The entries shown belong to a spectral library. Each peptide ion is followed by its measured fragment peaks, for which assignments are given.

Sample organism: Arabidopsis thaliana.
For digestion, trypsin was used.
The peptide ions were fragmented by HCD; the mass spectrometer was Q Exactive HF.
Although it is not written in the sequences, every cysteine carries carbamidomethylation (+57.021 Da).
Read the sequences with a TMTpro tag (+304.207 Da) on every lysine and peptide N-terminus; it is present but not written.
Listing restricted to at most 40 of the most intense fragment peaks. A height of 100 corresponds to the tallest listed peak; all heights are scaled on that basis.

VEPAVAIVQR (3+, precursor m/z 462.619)
102.056 11 Imm-E
110.072 32
120.081 11
136.076 7
141.102 6 int(PA-CO)
146.097 13
157.134 9 int(AI-CO)
159.092 10
169.097 7 int(PA)
175.119 26 y1
185.129 7 int(AI)
217.134 6
228.135 6 int(VQ)
230.171 10
245.165 11
255.149 6
272.174 8
286.151 13 y2-NH3
303.177 9 y2
305.214 17 intact tag
359.029 16
362.236 6
376.288 9 a1
385.220 7 y3-NH3
402.246 29 y3
404.283 36 b1
451.320 24
505.331 6 a2
508.342 10
515.331 28 y4
532.324 6
533.326 100 b2
580.364 5
586.367 59 y5
624.371 7
630.379 7 b3
673.421 15 a4
685.436 22 y6
701.415 51 b4
756.474 8 y7
Conf.: 99%

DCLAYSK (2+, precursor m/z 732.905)
157.134 17
175.119 34
185.129 14
201.124 12
230.170 100
232.177 25
300.155 27
305.214 63 intact tag
345.160 10 int(CLA)
375.235 39
388.288 32
392.246 12 a1
420.241 68 b1
451.320 59 y1
538.353 64 y2
546.353 14
552.278 19 a2
580.272 49 b2
649.420 20
665.361 35 a3
688.431 79
693.356 55 b3
701.415 51 y3
736.398 14 a4
748.416 14
764.393 84 b4
772.452 34 y4
899.463 15 a5
927.456 37 b5
1014.488 13 b6
1045.566 16 y6
1235.641 11
1290.670 12
1291.672 17
1303.679 12
1304.674 35
1306.682 43
1307.686 59
1308.690 88
1309.691 93
Conf.: 99%

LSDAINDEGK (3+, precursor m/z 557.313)
101.071 7
102.055 27 Imm-E
110.072 20
120.081 14
136.076 56
146.096 13
175.119 18
181.097 7
207.123 11
220.411 7
230.077 7
230.170 20
232.140 9
235.119 21
245.165 7
305.214 28 intact tag
388.287 15
395.147 7
418.298 17 b1
433.274 7
434.255 14
451.319 54 y1
484.280 11
505.292 12
507.273 30
508.341 42 y2
546.356 8
619.369 8 y3-H2O
620.356 100 b3
637.384 12 y3
663.402 8 a4
671.207 7
691.393 62 b4
733.442 50
750.849 7
762.392 7
768.261 18
790.420 8
804.480 7 b5
841.385 6
Conf.: 99%

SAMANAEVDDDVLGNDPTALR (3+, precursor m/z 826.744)
120.081 23
136.076 61
175.119 23 y1
186.087 16 int(AN)
201.087 11 int(AE)
210.025 30
212.041 17
230.170 21
246.077 14
263.103 16
280.129 14
285.039 15
301.776 29
305.214 21 intact tag
390.205 14
418.298 49
425.723 32
451.318 19
463.282 22 b2
501.313 16
507.272 13
557.341 100 y5
565.366 11
594.324 63 b3
622.303 11
665.361 28 b4
673.359 14
762.368 15 b5-NH3
763.364 17
779.408 27 b5
780.379 27
843.430 41 y8
849.393 14
850.450 11 b6
956.528 27 y9
979.478 32 b7
1055.606 11
1092.417 22
1093.400 34
1423.651 11 b11
Conf.: 99%

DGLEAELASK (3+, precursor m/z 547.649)
101.071 9
102.055 50 Imm-E
110.072 11
120.081 30
136.076 17
137.090 8
139.087 15
158.093 9
175.119 23
201.087 20 int(EA)
219.320 24
230.171 38
232.177 10
245.077 11
254.152 9
301.777 12
305.214 45 intact tag
360.198 9
362.235 16
388.288 38
401.250 11
406.261 8
418.298 16
420.241 14 b1
434.256 72
447.324 14
451.319 100 y1
475.319 18
477.262 16 b2
519.348 14
531.254 11
531.289 12
538.352 53 y2
590.346 38 b3
609.387 41 y3
719.388 63 b4
790.426 29 b5
791.439 10
891.486 8
919.467 49 b6
Conf.: 99%